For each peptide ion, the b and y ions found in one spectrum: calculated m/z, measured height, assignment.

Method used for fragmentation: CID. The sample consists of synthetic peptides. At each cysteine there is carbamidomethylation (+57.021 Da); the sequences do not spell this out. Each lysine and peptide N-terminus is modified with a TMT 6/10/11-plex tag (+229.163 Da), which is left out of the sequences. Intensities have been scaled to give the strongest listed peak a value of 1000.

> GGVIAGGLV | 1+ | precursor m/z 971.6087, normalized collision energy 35
- 344.213 = 51 b2
- 345.213 = 128 y4
- 416.250 = 154 y5
- 443.282 = 77 b3
- 529.334 = 359 y6
- 556.366 = 179 b4
- 627.403 = 359 b5
- 628.403 = 539 y7
- 684.424 = 128 b6
- 685.424 = 256 y8
- 741.446 = 667 b7
- 854.530 = 1000 b8

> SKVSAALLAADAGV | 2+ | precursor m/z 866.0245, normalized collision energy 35
- 503.246 = 20 y6
- 558.363 = 360 b7^2+
- 614.905 = 480 b8^2+
- 616.330 = 30 y7
- 650.424 = 580 b9^2+
- 674.460 = 20 b2
- 685.942 = 330 b10^2+
- 707.927 = 20 y13^2+
- 729.414 = 20 y8
- 743.456 = 1000 b11^2+
- 773.529 = 30 b3
- 778.974 = 500 b12^2+
- 800.451 = 30 y9
- 807.485 = 470 b13^2+
- 931.598 = 40 b5
- 1002.635 = 60 b6
- 1115.719 = 80 b7
- 1228.803 = 90 b8
- 1299.840 = 50 b9
- 1370.877 = 20 b10

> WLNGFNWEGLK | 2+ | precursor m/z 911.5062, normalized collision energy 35
- 376.276 = 490 y1
- 416.250 = 540 b1
- 489.360 = 110 y2
- 529.334 = 400 b2
- 546.381 = 1000 y3
- 643.377 = 420 b3
- 675.424 = 360 y4
- 700.398 = 220 b4
- 847.466 = 350 b5
- 861.503 = 400 y5
- 961.509 = 420 b6
- 975.546 = 420 y6
- 1122.615 = 170 y7
- 1147.589 = 240 b7
- 1179.636 = 500 y8
- 1276.631 = 740 b8
- 1293.679 = 600 y9
- 1333.653 = 160 b9
- 1406.763 = 480 y10
- 1446.737 = 270 b10

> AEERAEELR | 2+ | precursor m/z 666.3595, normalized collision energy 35
- 273.648 = 70 y4^2+
- 288.203 = 720 y2
- 301.207 = 40 b1
- 358.200 = 40 b4^2+
- 387.217 = 20 y6^2+
- 393.719 = 80 b5^2+
- 417.246 = 120 y3
- 430.250 = 310 b2
- 451.738 = 150 y7^2+
- 458.240 = 10 b6^2+
- 522.762 = 60 b7^2+
- 546.288 = 60 y4
- 559.292 = 360 b3
- 579.304 = 150 b8^2+
- 617.325 = 970 y5
- 715.394 = 60 b4
- 773.426 = 130 y6
- 786.431 = 20 b5
- 902.469 = 190 y7
- 915.473 = 280 b6
- 1031.512 = 40 y8
- 1044.516 = 1000 b7
- 1157.600 = 300 b8

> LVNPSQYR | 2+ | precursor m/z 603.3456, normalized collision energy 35
- 175.119 = 60 y1
- 338.182 = 50 y2
- 343.254 = 650 b1
- 432.222 = 50 y7^2+
- 442.323 = 510 b2
- 466.241 = 30 y3
- 553.273 = 40 y4
- 556.366 = 1000 b3
- 650.326 = 520 y5
- 653.418 = 40 b4
- 740.450 = 240 b5
- 764.369 = 610 y6
- 863.437 = 850 y7
- 868.509 = 500 b6
- 1031.572 = 230 b7

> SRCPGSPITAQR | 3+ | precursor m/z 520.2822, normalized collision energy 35
- 175.119 = 271 y1
- 237.155 = 240 b2^2+
- 294.677 = 31 y5^2+
- 303.178 = 385 y2
- 317.202 = 385 b1
- 343.203 = 198 y6^2+
- 365.697 = 31 b4^2+
- 374.215 = 115 y3
- 386.719 = 52 y7^2+
- 394.208 = 135 b5^2+
- 415.230 = 156 y8^2+
- 437.724 = 260 b6^2+
- 463.756 = 42 y9^2+
- 473.303 = 115 b2
- 475.262 = 552 y4
- 486.250 = 146 b7^2+
- 542.792 = 438 b8^2+
- 543.772 = 104 y10^2+
- 588.346 = 229 y5
- 593.316 = 615 b9^2+
- 621.822 = 31 y11^2+
- 628.835 = 521 b10^2+
- 633.334 = 31 b3
- 685.399 = 906 y6
- 692.864 = 1000 b11^2+
- 730.387 = 21 b4
- 772.431 = 125 y7
- 787.408 = 31 b5
- 829.453 = 104 y8
- 874.440 = 42 b6
- 926.505 = 354 y9
- 1084.577 = 21 b8
- 1086.536 = 42 y10
- 1256.662 = 21 b10

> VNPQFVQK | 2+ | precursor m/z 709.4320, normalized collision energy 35
- 329.239 = 310 b1
- 375.739 = 10 y4^2+
- 376.276 = 330 y1
- 443.282 = 610 b2
- 488.295 = 80 y6^2+
- 504.334 = 310 y2
- 540.334 = 40 b3
- 545.316 = 100 y7^2+
- 603.403 = 250 y3
- 668.393 = 190 b4
- 750.471 = 230 y4
- 815.461 = 200 b5
- 878.530 = 60 y5
- 914.530 = 190 b6
- 975.582 = 1000 y6
- 1042.588 = 190 b7
- 1089.625 = 640 y7

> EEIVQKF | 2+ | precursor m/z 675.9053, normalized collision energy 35
- 359.213 = 280 b1
- 488.255 = 740 b2
- 523.344 = 330 y2
- 593.366 = 1000 b6^2+
- 601.339 = 580 b3
- 651.403 = 400 y3
- 700.408 = 420 b4
- 750.471 = 580 y4
- 828.466 = 320 b5
- 863.555 = 520 y5
- 992.598 = 400 y6

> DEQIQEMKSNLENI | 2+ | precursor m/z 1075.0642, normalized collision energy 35
- 345.197 = 70 b1
- 474.240 = 100 b2
- 602.298 = 140 b3
- 715.382 = 130 b4
- 730.895 = 180 b8^2+
- 774.419 = 50 y11^2+
- 831.432 = 320 b10^2+
- 838.448 = 10 y12^2+
- 843.441 = 140 b5
- 887.974 = 360 b11^2+
- 902.969 = 20 y13^2+
- 952.495 = 770 b12^2+
- 972.484 = 150 b6
- 1009.517 = 1000 b13^2+
- 1046.604 = 90 y7
- 1103.524 = 60 b7
- 1177.645 = 110 y8
- 1306.687 = 70 y9
- 1434.746 = 110 y10
- 1460.782 = 70 b8
- 1547.814 = 50 b9
- 1675.889 = 40 y12
- 1804.931 = 40 y13
- 1903.984 = 20 b12

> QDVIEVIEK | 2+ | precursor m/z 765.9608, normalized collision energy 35
- 358.229 = 180 b1
- 359.239 = 40 y4^2+
- 376.276 = 390 y1
- 473.256 = 1000 b2
- 505.318 = 330 y2
- 572.324 = 450 b3
- 618.402 = 370 y3
- 685.408 = 330 b4
- 717.471 = 370 y4
- 814.451 = 490 b5
- 846.513 = 370 y5
- 913.519 = 380 b6
- 959.597 = 410 y6
- 1026.603 = 220 b7
- 1058.666 = 560 y7
- 1155.646 = 210 b8
- 1173.693 = 250 y8